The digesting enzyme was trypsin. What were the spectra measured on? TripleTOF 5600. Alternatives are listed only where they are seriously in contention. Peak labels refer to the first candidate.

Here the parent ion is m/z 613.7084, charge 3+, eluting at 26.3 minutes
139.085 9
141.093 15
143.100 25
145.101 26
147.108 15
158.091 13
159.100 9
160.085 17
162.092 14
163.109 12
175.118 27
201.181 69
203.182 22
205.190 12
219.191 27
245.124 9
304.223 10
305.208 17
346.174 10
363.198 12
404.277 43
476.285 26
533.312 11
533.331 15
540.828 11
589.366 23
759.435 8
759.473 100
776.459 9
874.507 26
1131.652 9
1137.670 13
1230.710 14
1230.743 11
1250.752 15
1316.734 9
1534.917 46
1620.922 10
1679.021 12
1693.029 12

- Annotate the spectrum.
  y1-NH3 (158.091), y1 (175.118), y2-NH3 (245.124), y3-NH3 (346.174), y3 (363.198), b1 (404.277), y4 (476.285), b2 (533.331), b4 2+ (540.828), y5 (589.366), y7 (759.473), y8 (874.507), b5 (1137.670), b6 (1250.752)

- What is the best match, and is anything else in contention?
  (itraq8)-VEK(itraq8)DGLILTSR, 0.99